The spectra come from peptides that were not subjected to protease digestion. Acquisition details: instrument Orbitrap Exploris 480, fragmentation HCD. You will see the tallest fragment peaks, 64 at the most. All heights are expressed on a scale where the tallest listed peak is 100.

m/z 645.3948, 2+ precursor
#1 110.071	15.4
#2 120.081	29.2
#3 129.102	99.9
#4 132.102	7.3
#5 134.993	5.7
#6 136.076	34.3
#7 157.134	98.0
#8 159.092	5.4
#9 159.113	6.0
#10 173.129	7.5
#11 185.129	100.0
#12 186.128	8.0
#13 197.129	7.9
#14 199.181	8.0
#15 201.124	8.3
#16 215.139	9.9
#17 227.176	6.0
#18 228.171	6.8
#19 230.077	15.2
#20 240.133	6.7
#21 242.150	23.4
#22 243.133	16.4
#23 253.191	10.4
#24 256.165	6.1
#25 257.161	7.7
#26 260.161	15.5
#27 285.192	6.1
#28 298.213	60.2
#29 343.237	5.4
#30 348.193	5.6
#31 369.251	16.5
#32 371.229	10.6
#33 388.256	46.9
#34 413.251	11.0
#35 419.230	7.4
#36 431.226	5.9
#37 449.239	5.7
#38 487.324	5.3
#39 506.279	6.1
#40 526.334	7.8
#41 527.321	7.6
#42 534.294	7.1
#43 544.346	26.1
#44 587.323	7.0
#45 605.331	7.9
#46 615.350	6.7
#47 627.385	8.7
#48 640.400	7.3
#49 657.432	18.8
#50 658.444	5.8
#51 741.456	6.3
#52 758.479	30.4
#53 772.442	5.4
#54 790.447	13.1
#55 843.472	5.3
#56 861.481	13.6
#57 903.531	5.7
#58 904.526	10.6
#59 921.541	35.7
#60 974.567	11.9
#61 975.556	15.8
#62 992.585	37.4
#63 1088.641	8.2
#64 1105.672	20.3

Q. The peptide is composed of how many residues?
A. It has 12 residues.

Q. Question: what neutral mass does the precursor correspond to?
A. Neutral mass: 1288.775 Da; formula: (m/z − 1.00728) × 2.

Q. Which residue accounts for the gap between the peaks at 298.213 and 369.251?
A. Difference 71.038, in line with alanine (A) (residue mass 71.037).

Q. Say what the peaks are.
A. y1 at 132.102, imm(Y) at 136.076, a2 at 157.134, b2 at 185.129, int. TL-H2O at 197.129, int. LL-CO at 199.181, int. TL at 215.139, int. LL at 227.176, int. VK at 228.171, y2-H2O at 242.150, y2-NH3 at 243.133, int. KQ at 257.161, y2 at 260.161, int. GVK at 285.192, b3 at 298.213, int. LAY at 348.193, b4 at 369.251, y3-NH3 at 371.229, y3 at 388.256, int. GVKQ at 413.251, int. LAYT at 449.239, y4 at 487.324, y5-NH3 at 527.321, y5 at 544.346, b6-H2O at 615.350, y6-NH3 at 640.400, y6 at 657.432, y7-NH3 at 741.456, y7 at 758.479, y8-H2O at 903.531, y8 at 921.541, y9-H2O at 974.567, y9-NH3 at 975.556, y9 at 992.585, y10-NH3 at 1088.641, y10 at 1105.672

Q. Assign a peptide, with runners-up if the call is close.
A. ALLAYTLGVKQL
Confidence: 99%
Alternative assignments: none in contention

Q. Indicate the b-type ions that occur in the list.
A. b2, b3 and b4.

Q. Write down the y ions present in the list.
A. y1, y2, y3, y4, y5, y6, y7, y8, y9 and y10.

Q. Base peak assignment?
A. The signal at m/z 185.129 corresponds to b2, namely the first 2 residues (AL), charge 1+.